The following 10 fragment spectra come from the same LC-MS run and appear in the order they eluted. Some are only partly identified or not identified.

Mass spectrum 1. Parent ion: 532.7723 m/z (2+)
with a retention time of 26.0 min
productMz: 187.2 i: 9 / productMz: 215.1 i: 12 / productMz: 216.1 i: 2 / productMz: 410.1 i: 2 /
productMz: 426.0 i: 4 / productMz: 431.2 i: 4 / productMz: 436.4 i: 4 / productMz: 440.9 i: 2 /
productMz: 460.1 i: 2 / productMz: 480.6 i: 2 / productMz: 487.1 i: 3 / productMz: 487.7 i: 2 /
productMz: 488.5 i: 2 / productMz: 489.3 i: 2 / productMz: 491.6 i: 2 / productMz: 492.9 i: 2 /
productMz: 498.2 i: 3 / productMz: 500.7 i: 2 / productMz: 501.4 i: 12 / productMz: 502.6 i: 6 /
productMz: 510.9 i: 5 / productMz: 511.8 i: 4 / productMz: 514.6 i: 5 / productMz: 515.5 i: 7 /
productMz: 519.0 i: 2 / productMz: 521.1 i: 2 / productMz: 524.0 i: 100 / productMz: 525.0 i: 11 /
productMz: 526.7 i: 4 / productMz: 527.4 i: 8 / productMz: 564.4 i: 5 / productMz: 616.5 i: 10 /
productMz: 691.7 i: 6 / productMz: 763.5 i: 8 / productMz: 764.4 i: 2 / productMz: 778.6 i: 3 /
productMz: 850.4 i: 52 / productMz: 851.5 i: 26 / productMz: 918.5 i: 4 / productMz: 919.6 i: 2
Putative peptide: TLSFDPQTR
Match probability: 0.98
Modifications: none
Precursor error: +0.2 ppm
Backbone bonds with an ion: 4 of 8
Assignments:
187.2	a2
215.1	b2
431.2	b4-H2O
501.4	y4
524.0	parent-H2O(2+)
564.4	b5
616.5	y5
763.5	y6
764.4	y6 isotope
850.4	y7
851.5	y7 isotope

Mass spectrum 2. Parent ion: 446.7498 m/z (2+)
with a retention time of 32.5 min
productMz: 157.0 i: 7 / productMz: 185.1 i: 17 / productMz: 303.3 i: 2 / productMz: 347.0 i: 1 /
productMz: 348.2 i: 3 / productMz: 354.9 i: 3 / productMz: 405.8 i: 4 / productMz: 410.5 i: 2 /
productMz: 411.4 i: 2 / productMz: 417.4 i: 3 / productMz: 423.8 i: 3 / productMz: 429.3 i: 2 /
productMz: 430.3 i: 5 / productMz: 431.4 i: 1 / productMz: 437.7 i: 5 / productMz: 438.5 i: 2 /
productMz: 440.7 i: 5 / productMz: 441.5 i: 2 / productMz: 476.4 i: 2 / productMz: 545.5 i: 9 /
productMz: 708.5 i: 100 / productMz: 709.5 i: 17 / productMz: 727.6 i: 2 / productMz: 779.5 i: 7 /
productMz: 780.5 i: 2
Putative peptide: no reliable match

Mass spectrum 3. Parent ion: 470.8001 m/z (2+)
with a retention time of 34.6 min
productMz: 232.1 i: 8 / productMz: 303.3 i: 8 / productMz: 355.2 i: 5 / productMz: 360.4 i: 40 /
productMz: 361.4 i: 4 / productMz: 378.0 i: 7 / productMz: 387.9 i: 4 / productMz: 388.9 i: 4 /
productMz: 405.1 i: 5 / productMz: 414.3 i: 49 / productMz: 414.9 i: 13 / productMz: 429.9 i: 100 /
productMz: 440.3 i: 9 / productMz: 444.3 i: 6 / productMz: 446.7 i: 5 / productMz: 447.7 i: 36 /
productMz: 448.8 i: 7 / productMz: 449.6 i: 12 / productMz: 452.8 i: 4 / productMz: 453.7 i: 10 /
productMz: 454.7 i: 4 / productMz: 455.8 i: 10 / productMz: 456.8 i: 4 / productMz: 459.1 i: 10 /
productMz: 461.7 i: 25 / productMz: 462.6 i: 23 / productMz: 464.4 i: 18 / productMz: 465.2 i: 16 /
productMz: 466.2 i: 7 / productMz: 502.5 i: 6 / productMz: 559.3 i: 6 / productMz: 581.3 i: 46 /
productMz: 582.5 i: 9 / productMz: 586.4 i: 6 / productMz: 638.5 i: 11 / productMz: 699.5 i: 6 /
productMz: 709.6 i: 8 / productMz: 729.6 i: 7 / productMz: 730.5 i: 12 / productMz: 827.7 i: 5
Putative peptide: AAVLILGAGR
Match probability: 0.55
Other contenders: something else (confidence 0.45)
Assignments:
232.1	y2
303.3	y3
355.2	b4
360.4	y4
361.4	y4 isotope
440.3	a5
461.7	parent-H2O(2+)
581.3	b6
582.5	b6 isotope
586.4	y6
638.5	b7
699.5	y7
709.6	b8

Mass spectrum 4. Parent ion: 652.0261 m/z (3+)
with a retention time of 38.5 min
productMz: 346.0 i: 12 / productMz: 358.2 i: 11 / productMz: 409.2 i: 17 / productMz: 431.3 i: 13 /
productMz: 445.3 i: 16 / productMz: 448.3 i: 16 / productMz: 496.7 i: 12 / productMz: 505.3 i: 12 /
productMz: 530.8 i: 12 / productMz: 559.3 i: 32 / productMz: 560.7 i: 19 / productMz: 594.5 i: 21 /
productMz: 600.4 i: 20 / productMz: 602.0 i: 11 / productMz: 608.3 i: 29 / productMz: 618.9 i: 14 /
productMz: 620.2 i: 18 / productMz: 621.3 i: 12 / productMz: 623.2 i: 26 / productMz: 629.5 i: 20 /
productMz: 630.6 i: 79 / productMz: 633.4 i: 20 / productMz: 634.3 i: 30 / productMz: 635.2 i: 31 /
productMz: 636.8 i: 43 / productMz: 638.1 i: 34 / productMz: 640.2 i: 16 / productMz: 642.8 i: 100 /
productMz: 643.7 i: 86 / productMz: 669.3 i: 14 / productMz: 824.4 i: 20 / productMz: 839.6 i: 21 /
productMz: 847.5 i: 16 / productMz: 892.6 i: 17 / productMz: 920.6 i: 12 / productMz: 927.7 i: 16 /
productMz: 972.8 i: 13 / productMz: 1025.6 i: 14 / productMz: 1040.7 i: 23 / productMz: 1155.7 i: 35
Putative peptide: no reliable match

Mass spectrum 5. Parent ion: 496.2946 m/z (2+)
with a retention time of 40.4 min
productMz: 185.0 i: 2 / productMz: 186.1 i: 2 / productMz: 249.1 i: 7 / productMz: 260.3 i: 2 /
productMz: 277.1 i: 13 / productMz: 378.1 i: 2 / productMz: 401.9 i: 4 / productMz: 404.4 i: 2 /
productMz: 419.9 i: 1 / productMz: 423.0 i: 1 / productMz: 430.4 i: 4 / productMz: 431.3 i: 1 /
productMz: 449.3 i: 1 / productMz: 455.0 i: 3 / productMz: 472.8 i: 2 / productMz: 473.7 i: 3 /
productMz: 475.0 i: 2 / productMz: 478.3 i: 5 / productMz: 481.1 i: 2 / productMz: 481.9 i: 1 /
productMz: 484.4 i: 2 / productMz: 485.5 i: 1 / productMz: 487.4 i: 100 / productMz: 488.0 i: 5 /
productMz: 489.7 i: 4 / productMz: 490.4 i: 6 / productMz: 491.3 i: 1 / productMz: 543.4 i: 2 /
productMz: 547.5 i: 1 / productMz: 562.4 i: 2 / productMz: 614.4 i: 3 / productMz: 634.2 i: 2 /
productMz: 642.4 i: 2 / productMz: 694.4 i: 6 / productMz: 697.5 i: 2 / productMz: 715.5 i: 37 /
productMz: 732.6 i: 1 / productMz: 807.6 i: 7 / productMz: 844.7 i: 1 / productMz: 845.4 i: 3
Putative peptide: FETAIGILK
Match probability: 0.99
Modifications: none
Precursor error: -0.3 ppm
Backbone bonds with an ion: 6 of 8
Assignments:
249.1	a2
260.3	y2
277.1	b2
430.4	y4
487.4	parent-H2O(2+)
543.4	y5
614.4	y6
715.5	y7
845.4	b8

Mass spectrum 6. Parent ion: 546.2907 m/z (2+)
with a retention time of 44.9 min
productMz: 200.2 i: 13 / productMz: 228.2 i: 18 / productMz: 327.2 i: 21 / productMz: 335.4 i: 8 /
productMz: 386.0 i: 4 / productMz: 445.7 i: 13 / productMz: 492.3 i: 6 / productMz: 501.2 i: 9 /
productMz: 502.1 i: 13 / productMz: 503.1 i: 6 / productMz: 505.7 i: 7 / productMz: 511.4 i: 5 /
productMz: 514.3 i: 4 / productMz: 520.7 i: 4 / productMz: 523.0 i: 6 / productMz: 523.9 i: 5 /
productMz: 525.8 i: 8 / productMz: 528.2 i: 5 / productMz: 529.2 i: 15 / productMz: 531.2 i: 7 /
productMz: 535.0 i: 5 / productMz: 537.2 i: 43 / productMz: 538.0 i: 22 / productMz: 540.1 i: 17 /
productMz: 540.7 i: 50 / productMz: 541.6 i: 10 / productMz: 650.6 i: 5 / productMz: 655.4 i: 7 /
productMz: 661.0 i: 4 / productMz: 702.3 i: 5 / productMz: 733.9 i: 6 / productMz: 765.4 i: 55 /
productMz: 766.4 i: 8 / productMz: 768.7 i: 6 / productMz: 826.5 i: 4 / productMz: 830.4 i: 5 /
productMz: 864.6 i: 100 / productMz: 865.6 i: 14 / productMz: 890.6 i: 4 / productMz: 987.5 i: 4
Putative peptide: NLVDFLQDK
Match probability: 0.90
Modifications: none
Precursor error: +0.9 ppm
Backbone bonds with an ion: 3 of 8
Assignments:
200.2	a2
228.2	b2
327.2	b3
537.2	parent-H2O(2+)
765.4	y6
766.4	y6 isotope
830.4	b7
864.6	y7
865.6	y7 isotope

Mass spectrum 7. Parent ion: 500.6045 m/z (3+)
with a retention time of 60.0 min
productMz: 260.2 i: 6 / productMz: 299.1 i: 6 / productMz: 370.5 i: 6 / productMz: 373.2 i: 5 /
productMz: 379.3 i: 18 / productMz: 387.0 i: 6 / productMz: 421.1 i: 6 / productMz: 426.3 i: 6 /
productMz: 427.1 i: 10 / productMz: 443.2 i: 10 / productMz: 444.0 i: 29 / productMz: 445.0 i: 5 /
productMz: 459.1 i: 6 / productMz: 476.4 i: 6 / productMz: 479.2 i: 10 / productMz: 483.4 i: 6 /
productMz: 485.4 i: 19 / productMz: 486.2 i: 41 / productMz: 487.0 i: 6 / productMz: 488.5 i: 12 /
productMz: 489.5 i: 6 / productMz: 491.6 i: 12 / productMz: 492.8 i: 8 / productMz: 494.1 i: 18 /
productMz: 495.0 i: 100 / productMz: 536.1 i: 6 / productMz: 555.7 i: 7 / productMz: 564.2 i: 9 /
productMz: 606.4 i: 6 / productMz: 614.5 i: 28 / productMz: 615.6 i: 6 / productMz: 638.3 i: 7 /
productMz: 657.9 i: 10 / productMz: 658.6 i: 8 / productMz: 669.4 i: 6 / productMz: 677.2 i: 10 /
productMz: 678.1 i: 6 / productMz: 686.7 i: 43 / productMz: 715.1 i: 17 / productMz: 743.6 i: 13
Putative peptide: KEEEVAAEAPTVVK
Match probability: 0.55
Other contenders: something else (confidence 0.45)
Assignments:
379.3	b7(2+)
479.2	b9(2+)
495.0	parent-H2O(3+)
614.5	y6
658.6	a6
686.7	y13(2+)
743.6	y7

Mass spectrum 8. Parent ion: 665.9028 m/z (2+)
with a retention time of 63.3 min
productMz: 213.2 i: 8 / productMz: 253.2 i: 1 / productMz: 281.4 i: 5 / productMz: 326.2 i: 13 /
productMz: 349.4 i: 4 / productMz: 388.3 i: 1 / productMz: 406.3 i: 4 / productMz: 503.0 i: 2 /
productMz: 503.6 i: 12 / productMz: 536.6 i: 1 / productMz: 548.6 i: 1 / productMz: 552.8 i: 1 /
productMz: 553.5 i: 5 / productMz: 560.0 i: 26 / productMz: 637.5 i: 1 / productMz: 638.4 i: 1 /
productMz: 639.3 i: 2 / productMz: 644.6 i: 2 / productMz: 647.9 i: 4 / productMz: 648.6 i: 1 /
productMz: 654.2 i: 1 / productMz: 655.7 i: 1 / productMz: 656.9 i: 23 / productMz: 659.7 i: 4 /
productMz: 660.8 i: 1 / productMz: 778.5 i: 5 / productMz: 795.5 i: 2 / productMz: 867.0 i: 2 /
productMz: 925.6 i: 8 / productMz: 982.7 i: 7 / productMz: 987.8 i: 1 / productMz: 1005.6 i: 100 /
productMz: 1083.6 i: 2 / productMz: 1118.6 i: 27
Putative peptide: VLLPLELFGTTK
Match probability: 0.99
Modifications: none
Precursor error: +0.2 ppm
Backbone bonds with an ion: 7 of 11
Assignments:
213.2	b2
326.2	b3
349.4	y3
406.3	y4
503.6	y9(2+)
553.5	y5
560.0	y10(2+)
656.9	parent-H2O(2+)
795.5	y7
925.6	b8
982.7	b9
1005.6	y9
1083.6	b10
1118.6	y10

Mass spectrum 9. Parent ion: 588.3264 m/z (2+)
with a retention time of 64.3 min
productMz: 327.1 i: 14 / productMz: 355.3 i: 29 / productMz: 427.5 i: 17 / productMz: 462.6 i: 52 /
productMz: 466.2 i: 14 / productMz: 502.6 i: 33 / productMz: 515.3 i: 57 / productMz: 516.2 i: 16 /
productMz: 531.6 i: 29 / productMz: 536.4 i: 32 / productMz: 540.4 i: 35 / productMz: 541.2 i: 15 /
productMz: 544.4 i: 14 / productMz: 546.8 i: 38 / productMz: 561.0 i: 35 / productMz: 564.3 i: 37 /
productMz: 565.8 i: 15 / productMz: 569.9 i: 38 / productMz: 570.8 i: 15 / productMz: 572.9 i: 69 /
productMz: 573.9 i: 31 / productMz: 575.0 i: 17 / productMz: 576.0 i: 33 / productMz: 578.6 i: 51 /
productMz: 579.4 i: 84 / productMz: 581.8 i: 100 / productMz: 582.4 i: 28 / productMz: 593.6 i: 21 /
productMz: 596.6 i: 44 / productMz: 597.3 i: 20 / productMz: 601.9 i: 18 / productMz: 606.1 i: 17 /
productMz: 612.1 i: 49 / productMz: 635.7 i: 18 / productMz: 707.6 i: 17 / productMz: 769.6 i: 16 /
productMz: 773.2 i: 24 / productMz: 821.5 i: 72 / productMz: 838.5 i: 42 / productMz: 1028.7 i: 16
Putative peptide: unidentified

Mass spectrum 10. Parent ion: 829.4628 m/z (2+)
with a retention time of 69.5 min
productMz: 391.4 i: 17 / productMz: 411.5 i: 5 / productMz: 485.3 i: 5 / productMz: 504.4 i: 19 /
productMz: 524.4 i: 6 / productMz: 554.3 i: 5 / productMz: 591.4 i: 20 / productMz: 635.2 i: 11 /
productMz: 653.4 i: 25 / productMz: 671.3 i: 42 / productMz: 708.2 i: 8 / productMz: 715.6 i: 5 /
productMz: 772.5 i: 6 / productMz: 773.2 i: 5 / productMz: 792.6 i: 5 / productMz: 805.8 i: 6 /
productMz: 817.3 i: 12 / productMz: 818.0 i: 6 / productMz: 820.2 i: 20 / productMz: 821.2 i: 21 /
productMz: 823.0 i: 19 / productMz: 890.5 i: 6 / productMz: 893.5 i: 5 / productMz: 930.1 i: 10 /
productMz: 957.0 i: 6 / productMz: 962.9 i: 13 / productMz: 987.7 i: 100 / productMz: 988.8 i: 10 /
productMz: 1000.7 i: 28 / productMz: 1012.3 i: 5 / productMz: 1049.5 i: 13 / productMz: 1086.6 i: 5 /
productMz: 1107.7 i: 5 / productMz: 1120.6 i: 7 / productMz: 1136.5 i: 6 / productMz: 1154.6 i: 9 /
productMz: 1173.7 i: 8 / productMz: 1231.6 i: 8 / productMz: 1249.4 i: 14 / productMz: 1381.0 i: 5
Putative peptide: ELLESVPWLSLPFK
Match probability: 0.99
Modifications: none
Precursor error: -1.0 ppm
Backbone bonds with an ion: 7 of 13
Assignments:
391.4	y3
485.3	b4
504.4	y4
554.3	b5-H2O
591.4	y5
653.4	b6-H2O
671.3	b6
890.5	y7
987.7	y8
988.8	y8 isotope
1049.5	b9-H2O
1086.6	y9
1154.6	b10
1173.7	y10

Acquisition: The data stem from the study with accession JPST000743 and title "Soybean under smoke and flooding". Gel-free/label-free proteomics of soybean root including hypocotyl; protein extraction, tryptic digestion, nanoLC-MS/MS on an LTQ Orbitrap. The sample: organism: Glycine max. The protease here was trypsin. Instrument: LTQ Orbitrap. Low-resolution MS/MS; allow 0.5 m/z on fragment masses.